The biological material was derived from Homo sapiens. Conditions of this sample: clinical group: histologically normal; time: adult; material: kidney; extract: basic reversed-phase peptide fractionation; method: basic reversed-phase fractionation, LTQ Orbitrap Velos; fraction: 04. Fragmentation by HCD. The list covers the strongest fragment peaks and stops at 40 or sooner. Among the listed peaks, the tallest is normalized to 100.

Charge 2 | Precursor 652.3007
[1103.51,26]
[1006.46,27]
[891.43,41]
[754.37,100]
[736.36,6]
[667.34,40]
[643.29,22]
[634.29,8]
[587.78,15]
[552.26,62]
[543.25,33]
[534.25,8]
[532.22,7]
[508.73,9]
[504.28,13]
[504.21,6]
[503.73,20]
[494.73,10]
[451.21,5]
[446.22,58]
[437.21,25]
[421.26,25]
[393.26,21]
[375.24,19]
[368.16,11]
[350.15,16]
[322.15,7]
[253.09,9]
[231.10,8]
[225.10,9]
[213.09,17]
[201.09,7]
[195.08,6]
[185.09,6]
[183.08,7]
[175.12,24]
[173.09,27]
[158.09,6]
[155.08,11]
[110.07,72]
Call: EAPDHSYESLR [99%]
Elemental formula: C55H82N16O21 | Theoretical neutral mass: 1302.5840 Da | Precursor error: +2.1 ppm | Explained intensity: 85% | Backbone bonds with an ion: 9 of 10 | Organism: Homo sapiens | Order not shown by the fragments: S9-L10
Fragment matches: {"754.37": "y(6)", "110.07": "imm H", "552.26": "y(9)^2", "446.22": "y(7)^2", "891.43": "y(7)", "667.34": "y(5)", "543.25": "y(9)-H2O^2", "173.09": "a(2)", "1006.46": "y(8)", "1103.51": "y(9)", "437.21": "y(7)-H2O^2", "175.12": "y(1)", "643.29": "parent-H2O^2", "503.73": "y(8)^2", "375.24": "y(3)", "213.09": "PD internal", "350.15": "PDH internal", "587.78": "y(10)^2", "504.28": "y(4)", "494.73": "y(8)-H2O^2", "253.09": "DH internal", "225.10": "HS internal", "201.09": "b(2)", "183.08": "b(2)-H2O", "532.22": "b(5)-H2O", "185.09": "PD-CO internal", "158.09": "y(1)-NH3", "736.36": "y(6)-H2O"}